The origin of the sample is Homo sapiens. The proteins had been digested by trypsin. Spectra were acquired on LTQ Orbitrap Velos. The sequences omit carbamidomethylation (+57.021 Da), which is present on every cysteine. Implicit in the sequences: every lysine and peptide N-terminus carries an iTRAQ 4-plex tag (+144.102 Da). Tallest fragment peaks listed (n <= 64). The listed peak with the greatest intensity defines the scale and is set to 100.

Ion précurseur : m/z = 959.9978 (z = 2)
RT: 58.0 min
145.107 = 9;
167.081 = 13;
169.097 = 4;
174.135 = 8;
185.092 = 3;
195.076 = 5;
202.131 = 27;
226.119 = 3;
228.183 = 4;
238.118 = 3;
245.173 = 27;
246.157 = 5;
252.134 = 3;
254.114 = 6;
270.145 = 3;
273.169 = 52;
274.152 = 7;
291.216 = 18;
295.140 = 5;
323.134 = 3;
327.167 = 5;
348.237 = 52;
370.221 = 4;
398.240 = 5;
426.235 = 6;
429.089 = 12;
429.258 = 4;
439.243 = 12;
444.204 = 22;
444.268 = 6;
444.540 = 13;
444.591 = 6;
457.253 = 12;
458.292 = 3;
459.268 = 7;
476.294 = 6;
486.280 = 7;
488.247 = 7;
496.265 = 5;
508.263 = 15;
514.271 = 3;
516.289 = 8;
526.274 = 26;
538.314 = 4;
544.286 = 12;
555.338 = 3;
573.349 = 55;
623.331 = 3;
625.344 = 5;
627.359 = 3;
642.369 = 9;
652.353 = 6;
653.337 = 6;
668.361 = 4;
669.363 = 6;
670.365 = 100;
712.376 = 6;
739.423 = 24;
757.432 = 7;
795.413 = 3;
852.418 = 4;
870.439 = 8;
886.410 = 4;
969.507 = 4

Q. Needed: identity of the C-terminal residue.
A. K (lysine).

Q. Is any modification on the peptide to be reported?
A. Yes (phosphorylation on S13).

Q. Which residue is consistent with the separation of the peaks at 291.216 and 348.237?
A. It works out to 57.021, which fits glycine (G) (residue mass 57.021).

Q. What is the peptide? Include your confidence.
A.
* GAPSSPATGVLPS[+79.9663]PQGK (prob. 99%)

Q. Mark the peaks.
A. {"167.081": "int PS-H2O", "169.097": "int AP", "174.135": "a1", "185.092": "int PS", "202.131": "b1", "226.119": "int PQ", "245.173": "a2", "252.134": "int PAT-H2O", "270.145": "int PAT", "273.169": "b2", "291.216": "y1", "327.167": "int PATG", "348.237": "y2", "370.221": "b3", "426.235": "int PATGV", "429.258": "a4", "439.243": "b4-H2O", "457.253": "b4", "459.268": "y3-NH3", "476.294": "y3", "516.289": "a5", "526.274": "b5-H2O", "544.286": "b5", "555.338": "y4-H2O", "573.349": "y4", "623.331": "b6-H2O", "642.369": "y5-H3PO4", "712.376": "b7", "739.423": "y6-H3PO4", "795.413": "b8-H2O", "870.439": "b9", "969.507": "b10"}

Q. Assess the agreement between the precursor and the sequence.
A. We calculate m/z 959.9975, so the error is +0.3 ppm.